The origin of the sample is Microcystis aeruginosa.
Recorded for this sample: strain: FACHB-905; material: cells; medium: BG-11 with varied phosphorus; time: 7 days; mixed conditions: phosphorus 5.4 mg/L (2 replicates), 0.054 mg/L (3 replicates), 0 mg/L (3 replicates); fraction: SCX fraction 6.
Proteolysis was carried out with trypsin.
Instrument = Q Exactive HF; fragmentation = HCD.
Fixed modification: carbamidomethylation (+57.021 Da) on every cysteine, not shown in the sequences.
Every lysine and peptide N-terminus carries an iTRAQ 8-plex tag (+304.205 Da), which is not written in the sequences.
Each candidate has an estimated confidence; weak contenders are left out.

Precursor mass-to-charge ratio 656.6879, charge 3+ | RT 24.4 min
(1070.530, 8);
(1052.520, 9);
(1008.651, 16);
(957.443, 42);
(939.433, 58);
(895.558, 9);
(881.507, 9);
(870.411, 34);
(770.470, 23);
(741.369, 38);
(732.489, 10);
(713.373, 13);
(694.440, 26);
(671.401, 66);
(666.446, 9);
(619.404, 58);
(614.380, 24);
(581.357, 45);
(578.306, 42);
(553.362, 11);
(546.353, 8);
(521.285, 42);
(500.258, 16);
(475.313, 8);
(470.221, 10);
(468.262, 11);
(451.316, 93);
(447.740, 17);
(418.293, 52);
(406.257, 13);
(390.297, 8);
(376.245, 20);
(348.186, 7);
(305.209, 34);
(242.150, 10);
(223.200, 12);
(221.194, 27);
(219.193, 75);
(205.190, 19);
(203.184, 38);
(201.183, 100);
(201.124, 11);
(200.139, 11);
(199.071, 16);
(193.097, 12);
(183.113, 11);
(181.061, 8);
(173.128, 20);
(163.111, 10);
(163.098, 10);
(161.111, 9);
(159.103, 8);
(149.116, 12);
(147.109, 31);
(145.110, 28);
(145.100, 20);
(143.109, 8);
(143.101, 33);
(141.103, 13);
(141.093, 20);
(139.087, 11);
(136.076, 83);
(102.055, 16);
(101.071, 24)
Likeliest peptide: TDGYESIQVGYK
Match probability: 99%
Runners-up: none found
Modifications: only the fixed ones | Elemental formula: C74[13C]14H138N20[15N]2O28 | Calculated monoisotopic mass: 1967.0461 Da | Intensity explained: 42% | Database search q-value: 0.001 | Organism: Microcystis aeruginosa | Order taken from the database: none
Explained peaks: 101.071 immonium Q | 102.055 immonium E | 136.076 immonium Y | 305.209 tag ion | 406.257 b1 | 451.316 y1 | 521.285 b2 | 578.306 b3 | 614.380 y2 | 671.401 y3 | 713.373 a4 | 741.369 b4 | 770.470 y4 | 870.411 b5 | 881.507 y5-NH3 | 939.433 b6-H2O | 957.443 b6 | 1052.520 b7-H2O | 1070.530 b7